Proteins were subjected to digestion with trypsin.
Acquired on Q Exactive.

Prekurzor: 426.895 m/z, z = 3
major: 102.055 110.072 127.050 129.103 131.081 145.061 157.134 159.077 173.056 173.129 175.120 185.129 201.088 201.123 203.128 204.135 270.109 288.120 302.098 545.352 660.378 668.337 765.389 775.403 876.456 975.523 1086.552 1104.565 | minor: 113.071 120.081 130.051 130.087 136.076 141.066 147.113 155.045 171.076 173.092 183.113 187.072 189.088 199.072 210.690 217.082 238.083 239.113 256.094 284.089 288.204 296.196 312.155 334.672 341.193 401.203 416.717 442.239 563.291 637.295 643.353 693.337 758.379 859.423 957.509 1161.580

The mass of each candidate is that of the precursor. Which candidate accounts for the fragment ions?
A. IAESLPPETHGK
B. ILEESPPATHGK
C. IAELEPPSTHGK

Best fit: A

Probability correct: 99%
Fragment ions:
102.06: imm. E
110.07: imm. H
129.10: y1-H2O
130.09: y1-NH3
147.11: y1
157.13: a2
185.13: b2
204.14: y2
270.11: internal AES-H2O
288.12: internal AES
334.67: y6(2+)
341.19: y3
401.20: b4
442.24: y4
668.34: y6
765.39: y7